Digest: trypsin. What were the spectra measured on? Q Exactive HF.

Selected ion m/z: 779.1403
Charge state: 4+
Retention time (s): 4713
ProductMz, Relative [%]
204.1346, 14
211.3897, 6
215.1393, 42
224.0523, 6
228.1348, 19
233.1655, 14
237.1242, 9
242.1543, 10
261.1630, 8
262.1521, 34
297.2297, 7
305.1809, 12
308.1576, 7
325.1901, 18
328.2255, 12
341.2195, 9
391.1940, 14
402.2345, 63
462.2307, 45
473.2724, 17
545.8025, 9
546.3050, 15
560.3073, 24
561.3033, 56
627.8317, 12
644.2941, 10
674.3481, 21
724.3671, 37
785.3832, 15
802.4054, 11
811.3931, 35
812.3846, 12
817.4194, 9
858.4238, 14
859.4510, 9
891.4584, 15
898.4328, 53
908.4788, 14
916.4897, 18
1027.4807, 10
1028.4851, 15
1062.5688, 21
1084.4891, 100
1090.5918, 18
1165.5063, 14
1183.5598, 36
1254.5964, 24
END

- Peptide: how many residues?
  Its length is 29 residues.

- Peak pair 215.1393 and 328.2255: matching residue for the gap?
  The gap equals 113.0862 and corresponds to leucine or isoleucine (L/I), which has a residue mass of 113.0841.

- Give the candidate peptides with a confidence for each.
  1. TILTEGNEQGVETFLNLAVGESSYVAESR - confident, 99%

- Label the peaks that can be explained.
  215.1393 is b2; 228.1348 is int(LN); 262.1521 is y2; 328.2255 is b3; 341.2195 is int(LNL); 391.1940 is y3; 462.2307 is y4; 561.3033 is y5; 724.3671 is y6; 811.3931 is y7; 858.4238 is b8; 898.4328 is y8; 1027.4807 is y9; 1084.4891 is y10; 1183.5598 is y11; 1254.5964 is y12
Apparently also in the isolation window: NPLLNVDAAVTYFLQNSAPTGK, 3+, precursor 778.41. Ions: 204.1346 is y2; 305.1809 is y3; 325.1901 is b3; 402.2345 is y4; 473.2724 is y5; 560.3073 is y6; 674.3481 is y7; 802.4054 is y8